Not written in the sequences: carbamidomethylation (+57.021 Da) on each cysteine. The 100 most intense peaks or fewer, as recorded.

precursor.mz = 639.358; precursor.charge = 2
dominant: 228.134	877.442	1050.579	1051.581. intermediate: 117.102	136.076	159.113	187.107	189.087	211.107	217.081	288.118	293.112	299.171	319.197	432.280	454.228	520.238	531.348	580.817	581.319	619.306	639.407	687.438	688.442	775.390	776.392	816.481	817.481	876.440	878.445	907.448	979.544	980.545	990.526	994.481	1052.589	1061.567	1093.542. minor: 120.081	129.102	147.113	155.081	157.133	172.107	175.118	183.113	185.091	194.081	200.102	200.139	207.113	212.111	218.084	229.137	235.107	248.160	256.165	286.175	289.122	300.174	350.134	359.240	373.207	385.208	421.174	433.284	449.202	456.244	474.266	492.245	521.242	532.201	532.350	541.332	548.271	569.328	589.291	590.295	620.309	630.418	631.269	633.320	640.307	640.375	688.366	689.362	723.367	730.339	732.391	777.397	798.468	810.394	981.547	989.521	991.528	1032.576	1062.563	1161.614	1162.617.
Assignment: VQAYEGVVIATK
Confidence: 0.99
Other possibilities: none in contention
Calculated mass: 1276.7027 Da; Share of listed intensity explained: 52%; Cleavages seen: 10 of 11; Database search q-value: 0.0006; Neutral mass: 1276.701 Da; Stretches of unproven order: V1-Q2
Assignments: 228.134 b2+; 1050.579 y10+; 1051.581 y10+ isotope; 299.171 b3+; 211.107 b2-NH3+; 979.544 y9+; 432.280 y4+; 687.438 y7+; 816.481 y8+; 319.197 y3+; 531.348 y5+; 980.545 y9+ isotope; 580.817 y11-H2O++; 136.076 Imm-Y; 688.442 y7+ isotope; 817.481 y8+ isotope; 581.319 y11-H2O++ isotope; 293.112 internal YE; 1052.589 y10+ 2nd isotope; 147.113 y1+; 1161.614 y11-NH3+; 286.175 internal IAT; 248.160 y2+; 229.137 b2+ isotope; 200.139 a2+; 433.284 y4+ isotope; 532.350 y5+ isotope; 798.468 y8-H2O+; 200.102 internal QA; 300.174 b3+ isotope; 235.107 internal AY; 631.269 b6-NH3+; 981.547 y9+ 2nd isotope; 1162.617 y11-NH3+ isotope; 1032.576 y10-H2O+; 630.418 y6+; 172.107 internal QA-CO; 385.208 internal EGVV; 730.339 b7-NH3+; 256.165 internal GVV; 212.111 b2-NH3+ isotope; 350.134 internal YEG; 129.102 y1-H2O+; 207.113 internal AY-CO; 449.202 internal YEGV; 421.174 internal AYEG
Further peaks fit a co-eluting peptide: SEAITSVDDAIR (2+, m/z 638.82): 175.118 y1+; 217.081 b2+; 288.118 b3+; 359.240 y3+; 474.266 y4+; 589.291 y5+; 688.366 y6+; 775.390 y7+; 876.440 y8+; 989.521 y9+

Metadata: The digest was prepared with trypsin. The instrument used was Orbitrap Fusion Lumos.